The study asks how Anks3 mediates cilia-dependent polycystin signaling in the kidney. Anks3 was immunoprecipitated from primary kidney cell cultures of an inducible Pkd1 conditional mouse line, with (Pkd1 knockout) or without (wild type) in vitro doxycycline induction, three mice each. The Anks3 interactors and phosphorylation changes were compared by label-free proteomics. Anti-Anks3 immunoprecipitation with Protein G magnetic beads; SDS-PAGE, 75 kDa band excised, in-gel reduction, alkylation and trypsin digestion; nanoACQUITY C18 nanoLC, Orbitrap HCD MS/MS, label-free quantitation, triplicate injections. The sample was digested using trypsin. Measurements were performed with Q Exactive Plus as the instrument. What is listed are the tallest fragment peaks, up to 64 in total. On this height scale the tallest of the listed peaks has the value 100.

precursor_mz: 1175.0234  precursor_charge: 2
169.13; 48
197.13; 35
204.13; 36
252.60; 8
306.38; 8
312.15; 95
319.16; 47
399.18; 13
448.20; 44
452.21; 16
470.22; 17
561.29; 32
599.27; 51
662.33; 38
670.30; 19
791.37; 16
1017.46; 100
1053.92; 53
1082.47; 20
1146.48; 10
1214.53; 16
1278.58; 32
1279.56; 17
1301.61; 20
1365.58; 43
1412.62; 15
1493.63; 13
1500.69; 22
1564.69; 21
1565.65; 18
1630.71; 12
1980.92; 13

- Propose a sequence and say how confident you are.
  SVPVDSAEAQSGGM[Oxidation]PEETLEN[Deamidated]GK (prob. 0.99)

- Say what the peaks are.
  * 169.13 = VP-CO internal
* 197.13 = VP internal
* 204.13 = y2
* 312.15 = PVD internal
* 319.16 = y3
* 399.18 = PVDS internal
* 448.20 = y4
* 470.22 = PVDSA internal
* 561.29 = y5
* 599.27 = PVDSAE internal
* 662.33 = y6
* 791.37 = y7
* 1017.46 = y9
* 1278.58 = y12
* 1365.58 = y13
* 1412.62 = b15-NH3
* 1493.63 = y14
* 1564.69 = y15

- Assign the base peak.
  m/z: 1017.46 | Ion: y9 | Description: the last 9 residues (PEETLENGK), charge 1+

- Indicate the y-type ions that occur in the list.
  y2, y3, y4, y5, y6, y7, y9, y12, y13, y14 and y15.

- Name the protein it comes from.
  ATP-dependent RNA helicase DDX18 (Ddx18, Q8K363), residues 60 to 82.

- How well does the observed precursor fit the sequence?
  Compared with the calculated m/z (1175.0236), the error amounts to -0.1 ppm.